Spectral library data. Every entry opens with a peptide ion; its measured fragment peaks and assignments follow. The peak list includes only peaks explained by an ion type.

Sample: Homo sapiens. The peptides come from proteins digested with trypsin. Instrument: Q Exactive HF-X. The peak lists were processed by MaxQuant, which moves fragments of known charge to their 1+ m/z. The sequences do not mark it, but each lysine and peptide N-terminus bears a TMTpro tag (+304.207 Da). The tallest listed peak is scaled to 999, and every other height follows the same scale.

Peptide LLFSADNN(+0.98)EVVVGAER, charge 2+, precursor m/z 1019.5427
112.087	35	immonium R-NH3
120.081	50	immonium F
158.093	33	y(1)-NH3
175.119	293	y(1)
305.214	252	whole tag
390.303	184	a(1)
418.299	520	b(1)
432.221	90	y(4)
503.389	27	a(2)
514.263	35	y(5)-NH3
531.289	49	y(5)
531.383	269	b(2)
630.358	52	y(6)
650.458	34	a(3)
678.452	132	b(3)
729.426	115	y(7)
765.485	32	b(4)
836.521	46	b(5)
840.457	35	y(8)-H2O
858.468	999	y(8)
951.547	79	b(6)
955.484	53	y(9)-H2O
973.495	122	y(9)
1065.590	31	b(7)
1070.511	74	y(10)-NH3
1087.539	350	y(10)
1180.619	67	b(8)
1202.565	33	y(11)
1273.603	46	y(12)
1309.659	51	b(9)
1360.634	124	y(13)
1507.698	102	y(14)
1620.784	140	y(15)
2038.078	330	parent
Probability correct: 99%

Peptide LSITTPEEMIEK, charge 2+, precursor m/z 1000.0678
227.103	103	PE internal
305.214	541	whole tag
356.145	239	PEE internal
390.304	357	a(1)
418.298	941	b(1)
451.320	999	y(1)
487.186	92	PEEM internal
487.320	90	b(2)-H2O
505.331	731	b(2)
580.364	470	y(2)
590.420	142	a(3)
600.404	169	b(3)-H2O
618.415	357	b(3)
693.447	226	y(3)
701.452	122	b(4)-H2O
719.463	522	b(4)
802.502	261	b(5)-H2O
820.511	450	b(5)
824.488	240	y(4)
953.528	93	y(5)
954.532	99	y(5) iso1
1046.604	101	b(7)
1175.649	164	b(8)
1179.625	877	y(7)
1280.671	160	y(8)
1306.689	102	b(9)
1381.721	164	y(9)
1581.833	140	y(11)
Probability correct: 99%

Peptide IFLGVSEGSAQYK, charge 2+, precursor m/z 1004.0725
261.160	27	FL internal
274.104	27	SEG internal
305.214	403	whole tag
318.181	32	FLG internal
390.304	470	a(1)
418.299	999	b(1)
451.320	492	y(1)
537.374	88	a(2)
565.368	654	b(2)
614.384	389	y(2)
650.457	106	a(3)
678.452	360	b(3)
724.436	24	y(3)-H2O
725.415	83	y(3)-NH3
735.474	434	b(4)
742.443	202	y(3)
806.547	131	a(5)
813.481	157	y(4)
834.542	306	b(5)
900.513	90	y(5)
903.565	27	b(6)-H2O
921.574	119	b(6)
957.534	255	y(6)
1032.606	35	b(7)-H2O
1050.618	120	b(7)
1086.577	95	y(7)
1107.640	64	b(8)
1155.596	24	y(8)-H2O
1156.584	24	y(8)-NH3
1166.676	30	a(9)
1173.609	327	y(8)
1176.661	36	b(9)-H2O
1194.671	112	b(9)
1247.698	54	b(10)-H2O
1265.707	73	b(10)
1272.676	60	y(9)
1329.699	224	y(10)
1393.767	112	b(11)
1442.783	84	y(11)
1556.827	46	b(12)
1589.851	134	y(12)
2007.144	366	parent
Probability correct: 99%

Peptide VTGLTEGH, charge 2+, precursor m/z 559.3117
110.072	932	immonium H
138.066	15	y(1)-H2O
156.077	999	y(1)
195.088	186	y(2)-H2O
197.129	15	LT-H2O internal
203.103	10	TE-CO internal
213.098	430	y(2)
215.139	16	LT internal
231.098	34	TE internal
272.159	29	TGL internal
288.119	17	TEG internal
305.214	93	whole tag
324.130	77	y(3)-H2O
342.141	46	y(3)
376.288	112	a(1)
404.283	204	b(1)
443.188	54	y(4)
505.331	82	b(2)
544.342	29	b(3)-H2O
562.353	262	b(3)
613.293	17	y(6)
647.442	118	a(4)
675.437	159	b(4)
714.341	23	y(7)
748.489	16	a(5)
758.475	66	b(5)-H2O
776.486	79	b(5)
877.534	15	a(6)
887.516	16	b(6)-H2O
905.528	22	b(6)
962.551	18	b(7)
Probability correct: 99%

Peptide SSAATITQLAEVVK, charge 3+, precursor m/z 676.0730
157.133	52	LA-CO internal
185.129	89	LA internal
187.144	55	TI-CO internal
197.129	126	TI-H2O internal
201.087	55	AE internal
212.103	58	TQ-H2O internal
215.139	61	TI internal
230.114	216	TQ internal
305.214	210	whole tag
343.198	60	ITQ internal
451.320	884	y(1)
550.316	188	b(3)
550.389	730	y(2)
621.353	478	b(4)
649.458	250	y(3)
704.390	835	b(5)-H2O
722.401	999	b(5)
778.501	192	y(4)
817.474	474	b(6)-H2O
835.484	500	b(6)
849.538	203	y(5)
918.522	526	b(7)-H2O
936.533	403	b(7)
1046.582	77	b(8)-H2O
1064.593	166	b(8)
1177.675	185	b(9)
Probability correct: 98%